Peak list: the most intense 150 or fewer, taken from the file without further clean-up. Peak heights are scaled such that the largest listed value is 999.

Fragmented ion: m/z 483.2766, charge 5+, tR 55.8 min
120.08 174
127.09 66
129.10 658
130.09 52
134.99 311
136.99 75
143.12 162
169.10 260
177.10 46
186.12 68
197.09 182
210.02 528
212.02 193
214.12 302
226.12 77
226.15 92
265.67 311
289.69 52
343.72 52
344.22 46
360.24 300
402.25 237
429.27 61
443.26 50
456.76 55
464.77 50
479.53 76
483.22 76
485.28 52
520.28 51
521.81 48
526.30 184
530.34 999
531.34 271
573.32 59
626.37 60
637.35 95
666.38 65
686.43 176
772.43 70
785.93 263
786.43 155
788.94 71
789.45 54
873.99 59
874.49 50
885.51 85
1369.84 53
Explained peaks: 120.08 imm F, 129.10 y1-H2O, 130.09 y1-NH3, 186.12 a2, 197.09 b2-NH3, 214.12 b2, 226.15 int PK, 265.67 y5++, 343.72 y7++, 344.22 y7++ M+1, 360.24 y3, 526.30 y15+++, 530.34 y5, 531.34 y5 M+1, 573.32 y11++, 637.35 y12++, 666.38 b6, 686.43 y7, 788.94 y15++, 873.99 y17++, 874.49 y17++ M+1
Top hit: VNPKVQGLGFVKVNMDGVGIGRK
Chance of being right: 0.90
Could also be: none in contention
Mods: none | Monoisotopic mass: 2411.3471 Da | Error: -0.2 ppm | Matched intensity: 57% | Source protein: Auxin-responsive protein IAA12 (IAA12, Q38830) | Stretches of unproven order: V1-N2, P3-Q6, G7-L8, G9-V11, V13-D16, G17-V18, G19-I20, G21-K23

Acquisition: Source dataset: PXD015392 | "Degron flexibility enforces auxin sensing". The sample comes from Arabidopsis thaliana. In vitro ubiquitylation reactions stopped with urea, reduced and alkylated (or not), trypsin digested, desalted; C18 nano-LC 120 min gradient on Q Exactive Plus, Top10 DDA HCD; GG/LRGG remnant search. Proteolytic enzyme: trypsin. Mass spectrometer used: Q Exactive Plus.